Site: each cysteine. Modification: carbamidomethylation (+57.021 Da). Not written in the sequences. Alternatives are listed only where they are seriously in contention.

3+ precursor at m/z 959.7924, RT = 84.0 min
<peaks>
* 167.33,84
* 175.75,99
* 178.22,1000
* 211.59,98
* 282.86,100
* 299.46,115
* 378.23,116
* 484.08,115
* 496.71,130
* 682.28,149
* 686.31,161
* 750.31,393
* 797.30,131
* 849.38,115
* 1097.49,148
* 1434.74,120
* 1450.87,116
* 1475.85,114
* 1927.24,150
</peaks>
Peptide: [Gln->pyro-Glu]-QAADQNADLVVLPEYAVFTVPTM[Oxidation]DDR
Confidence in the match: 0.60
Other contenders: none of these, 0.40
Precursor neutral mass: 2876.355 Da
Annotation: 682.28 b7; 686.31 y6-CH4SO; 750.31 y6; 797.30 b8; 849.38 y7; 1097.49 y9

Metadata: Taxon: Mycolicibacterium smegmatis. The sample: material: cells; genotype: wild type (untagged); time: stationary phase (24 h); medium: Middlebrook 7H9 with 0.2% glycerol and 0.05% Tween 80; extract: anti-FLAG immunoprecipitation eluate. Proteolytic enzyme: trypsin. Measured on Orbitrap Fusion Lumos (HCD).